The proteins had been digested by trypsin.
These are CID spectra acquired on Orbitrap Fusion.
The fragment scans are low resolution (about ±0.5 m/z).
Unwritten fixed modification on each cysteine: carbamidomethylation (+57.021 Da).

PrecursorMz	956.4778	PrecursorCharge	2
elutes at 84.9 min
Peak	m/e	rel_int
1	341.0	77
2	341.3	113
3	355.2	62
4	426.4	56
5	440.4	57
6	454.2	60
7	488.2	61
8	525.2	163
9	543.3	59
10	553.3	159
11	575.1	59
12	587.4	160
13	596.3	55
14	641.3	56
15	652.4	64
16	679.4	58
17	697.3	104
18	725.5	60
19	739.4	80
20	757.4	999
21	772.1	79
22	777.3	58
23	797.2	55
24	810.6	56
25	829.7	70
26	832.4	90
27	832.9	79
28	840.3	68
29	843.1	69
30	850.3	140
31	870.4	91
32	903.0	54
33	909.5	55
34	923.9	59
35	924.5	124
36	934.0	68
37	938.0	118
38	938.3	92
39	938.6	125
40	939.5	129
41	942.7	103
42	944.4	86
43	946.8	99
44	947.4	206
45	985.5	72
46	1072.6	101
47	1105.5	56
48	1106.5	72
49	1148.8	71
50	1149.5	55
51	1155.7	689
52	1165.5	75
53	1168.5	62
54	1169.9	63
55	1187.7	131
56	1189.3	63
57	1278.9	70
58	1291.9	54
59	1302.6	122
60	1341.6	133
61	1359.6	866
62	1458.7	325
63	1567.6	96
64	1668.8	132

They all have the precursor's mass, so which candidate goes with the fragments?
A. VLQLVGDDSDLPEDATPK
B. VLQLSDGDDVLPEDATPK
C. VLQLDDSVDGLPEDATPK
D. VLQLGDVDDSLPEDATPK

A = VLQLVGDDSDLPEDATPK.

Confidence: 0.99
Marked peaks:
mz,ion
757.4,y7
1359.6,y13
1155.7,b11
1458.7,y14
947.4,prec-H2O^2
553.3,b5
850.3,y16^2
1341.6,y13-H2O
1668.8,b16
1187.7,y11
1302.6,y12
341.3,b3
1072.6,y10
1567.6,b15
870.4,y8
739.4,y7-H2O
985.5,y9
725.5,b7
426.4,a4
909.5,b9-H2O